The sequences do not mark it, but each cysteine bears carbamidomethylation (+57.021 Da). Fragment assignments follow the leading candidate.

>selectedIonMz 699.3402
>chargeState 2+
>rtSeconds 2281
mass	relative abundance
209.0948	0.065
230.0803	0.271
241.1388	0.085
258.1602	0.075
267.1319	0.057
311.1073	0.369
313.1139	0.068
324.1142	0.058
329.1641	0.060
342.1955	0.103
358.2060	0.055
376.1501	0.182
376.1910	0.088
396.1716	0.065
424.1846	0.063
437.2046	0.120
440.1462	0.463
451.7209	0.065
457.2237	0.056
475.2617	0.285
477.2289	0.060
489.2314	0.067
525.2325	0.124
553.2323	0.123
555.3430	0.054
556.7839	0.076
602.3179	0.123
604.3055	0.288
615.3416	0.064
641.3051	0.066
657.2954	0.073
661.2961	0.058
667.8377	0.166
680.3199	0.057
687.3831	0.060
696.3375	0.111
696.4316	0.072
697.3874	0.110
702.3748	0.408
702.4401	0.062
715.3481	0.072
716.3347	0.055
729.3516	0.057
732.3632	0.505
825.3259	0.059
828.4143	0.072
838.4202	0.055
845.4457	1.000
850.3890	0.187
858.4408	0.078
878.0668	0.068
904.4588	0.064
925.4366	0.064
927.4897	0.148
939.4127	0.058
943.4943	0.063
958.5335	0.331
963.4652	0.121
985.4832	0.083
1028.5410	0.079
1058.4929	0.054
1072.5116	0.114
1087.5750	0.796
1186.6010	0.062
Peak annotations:
  376.1910 y3 +SNR
  475.2617 y4 +V
  604.3055 y5 +E
  732.3632 y6 +Q
  845.4457 y7 +L
  958.5335 y8 +I
  1087.5750 y9 +E
  311.1073 b2 +YM[Oxidation]
  440.1462 b3 +E
  553.2323 b4 +I
  828.4143 y7-NH3
  376.1501 b3-CH4SO
  489.2314 b4-CH4SO
  602.3179 b5-CH4SO
Leading candidate: YM[Oxidation]EILQEVSNR
How sure: 0.99
Modifications: oxidation on M2
Chemical formula: C59H96N16O21S
Monoisotopic mass: 1396.6657 Da
Precursor error: +0.1 ppm
Intensity explained: 51%
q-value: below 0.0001
From protein: DNA replication licensing factor MCM7 (MCM7, P43299)
Organism: Arabidopsis thaliana

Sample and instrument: The sample under study is from Arabidopsis thaliana. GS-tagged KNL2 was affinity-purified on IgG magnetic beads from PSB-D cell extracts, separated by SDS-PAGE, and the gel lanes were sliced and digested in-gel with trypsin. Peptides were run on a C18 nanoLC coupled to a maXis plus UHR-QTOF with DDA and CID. Sample details: extract: IgG bead affinity purification, in-gel tryptic digest. Proteolytic enzyme: trypsin. Recorded on maXis.